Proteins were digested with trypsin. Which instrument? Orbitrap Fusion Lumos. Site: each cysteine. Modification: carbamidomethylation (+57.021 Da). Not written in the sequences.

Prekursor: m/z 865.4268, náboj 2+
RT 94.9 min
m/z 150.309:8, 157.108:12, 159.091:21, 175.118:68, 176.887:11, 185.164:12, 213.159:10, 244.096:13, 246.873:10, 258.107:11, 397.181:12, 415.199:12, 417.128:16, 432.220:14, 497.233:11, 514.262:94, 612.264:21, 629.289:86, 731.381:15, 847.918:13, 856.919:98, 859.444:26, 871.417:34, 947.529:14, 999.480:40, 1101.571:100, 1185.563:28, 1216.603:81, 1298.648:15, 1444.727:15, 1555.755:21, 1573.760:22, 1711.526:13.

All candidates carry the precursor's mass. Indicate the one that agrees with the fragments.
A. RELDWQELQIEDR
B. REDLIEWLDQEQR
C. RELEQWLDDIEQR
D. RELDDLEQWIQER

The answer is D, RELDDLEQWIQER.

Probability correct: 99%
Peak labels: 175.118 [y1], 432.220 [y3], 731.381 [y5], 859.444 [y6], 1101.571 [y8], 1216.603 [y9], 1444.727 [y11], 1573.760 [y12], 514.262 [b4], 629.289 [b5], 871.417 [b7], 999.480 [b8], 1185.563 [b9], 1298.648 [b10], 1555.755 [b12], 157.108 [y1-H2O], 415.199 [y3-NH3], 497.233 [b4-NH3], 612.264 [b5-NH3], 856.919 [parent-NH3²⁺], 258.107 [internal EQ], 159.091 [immonium W]